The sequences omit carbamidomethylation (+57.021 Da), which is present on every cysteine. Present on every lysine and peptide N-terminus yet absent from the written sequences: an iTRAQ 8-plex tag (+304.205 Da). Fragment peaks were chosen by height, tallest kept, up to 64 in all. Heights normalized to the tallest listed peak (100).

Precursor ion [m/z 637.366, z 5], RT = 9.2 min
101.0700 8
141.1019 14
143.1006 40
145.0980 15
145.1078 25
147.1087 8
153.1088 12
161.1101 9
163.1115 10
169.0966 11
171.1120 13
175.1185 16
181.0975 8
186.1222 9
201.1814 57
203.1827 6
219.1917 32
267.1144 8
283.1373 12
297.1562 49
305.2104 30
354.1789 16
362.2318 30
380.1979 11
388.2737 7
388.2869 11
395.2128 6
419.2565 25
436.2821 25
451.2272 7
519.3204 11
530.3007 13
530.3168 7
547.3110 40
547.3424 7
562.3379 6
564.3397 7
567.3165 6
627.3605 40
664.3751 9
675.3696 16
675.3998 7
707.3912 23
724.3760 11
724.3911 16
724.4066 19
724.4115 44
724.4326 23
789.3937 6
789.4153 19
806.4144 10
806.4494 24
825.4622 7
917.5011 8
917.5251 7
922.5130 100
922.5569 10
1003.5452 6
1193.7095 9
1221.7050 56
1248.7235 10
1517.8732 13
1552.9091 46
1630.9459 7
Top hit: GGQQNKPAQLPTKPTPPGQAVR (prob. 0.99)
Chemical formula: C119[13C]21H236N41[15N]3O39 | Intensity explained: 57% | Order not fixed by the main ion series: P7-Q9, P11-K13, G18-V21
Labelled peaks:
y1	175.1185
y5	530.3007
y6	627.3605
y7	724.4115
y8	825.4622
y9	922.5130
y12	1552.9091
b1	362.2318
b2	419.2565
b3	547.3110
b4	675.3696
b5	789.4153
b6	1221.7050
b9	1517.8732
b10	1630.9459
y7-17	707.3912
a3	519.3204
internal PA-28	141.1019
internal PA	169.0966
internal AV	171.1120
internal PGQ	283.1373
internal PAQ	297.1562
internal PGQA	354.1789
internal PPGQA	451.2272
imm Q	101.0700
cleaved tag	305.2104

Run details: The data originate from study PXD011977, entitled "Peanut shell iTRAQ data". Material from Arachis hypogaea was analysed. Sample details: run type: fraction series; material: shell; extract: high-pH reversed-phase peptide fraction; itraq channels: mixed treatment conditions. Digestion was done with trypsin. The peptides were measured on TripleTOF 5600.